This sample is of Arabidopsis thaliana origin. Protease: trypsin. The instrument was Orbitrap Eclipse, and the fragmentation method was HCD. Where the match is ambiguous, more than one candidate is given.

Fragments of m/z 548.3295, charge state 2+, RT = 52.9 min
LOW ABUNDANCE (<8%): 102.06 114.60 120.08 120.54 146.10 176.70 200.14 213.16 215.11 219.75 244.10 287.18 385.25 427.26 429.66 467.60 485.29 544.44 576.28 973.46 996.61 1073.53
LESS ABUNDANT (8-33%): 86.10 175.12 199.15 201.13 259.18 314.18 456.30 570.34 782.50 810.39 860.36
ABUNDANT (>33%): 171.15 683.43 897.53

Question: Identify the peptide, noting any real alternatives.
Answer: VVDVLNPLAR
Reliability: almost certain

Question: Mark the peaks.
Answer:
  175.12 y1
  456.30 y4
  570.34 y5
  683.43 y6
  782.50 y7
  897.53 y8
  199.15 b2
  314.18 b3
  171.15 a2
  213.16 internal-VL
  215.11 internal-VD
  427.26 internal-VDVL
  86.10 imm(L/I)

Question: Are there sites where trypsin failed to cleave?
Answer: Zero.

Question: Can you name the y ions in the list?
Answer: y1, y4, y5, y6, y7 and y8.

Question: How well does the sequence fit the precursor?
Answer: Taking 548.3297 as the calculated m/z, the error equals -0.3 ppm.